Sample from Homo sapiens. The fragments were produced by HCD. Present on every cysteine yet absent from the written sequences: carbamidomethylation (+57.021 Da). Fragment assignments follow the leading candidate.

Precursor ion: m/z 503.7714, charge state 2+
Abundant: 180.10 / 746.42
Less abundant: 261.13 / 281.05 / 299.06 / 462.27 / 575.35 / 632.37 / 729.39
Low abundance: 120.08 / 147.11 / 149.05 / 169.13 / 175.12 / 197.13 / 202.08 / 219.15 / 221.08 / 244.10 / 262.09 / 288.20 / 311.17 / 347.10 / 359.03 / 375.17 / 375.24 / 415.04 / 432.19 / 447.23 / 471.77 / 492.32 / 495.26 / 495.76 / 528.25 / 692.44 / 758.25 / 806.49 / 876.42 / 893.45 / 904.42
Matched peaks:
  175.12 y1 +R
  288.20 y2 +L
  375.24 y3 +S
  462.27 y4 +S
  575.35 y5 +L
  632.37 y6 +G
  746.42 y7 +N
  893.45 y8 +M[Oxidation]
  447.23 y8 2+
  261.13 b2 +LM[Oxidation]
  375.17 b3 +N
  432.19 b4 +G
  729.39 y7-NH3
  876.42 y8-NH3
  197.13 b2-CH4SO
  311.17 b3-CH4SO
  528.25 b5-NH3
  471.77 precursor-CH4SO 2+
  495.26 precursor-NH3 2+
  262.09 M[Oxidation]N internal
  495.76 precursor-NH3 2+ isotope
Assignment: LM[Oxidation]NGLSSLR 99%
Formula: C41H75N13O14S
Calculated monoisotopic mass: 1005.5277 Da
Backbone bonds with an ion: 8 of 8
Source protein: Rho GTPase-activating protein 22 (ARHGAP22, Q7Z5H3)
Species: Homo sapiens
Neutral mass: 1005.528 Da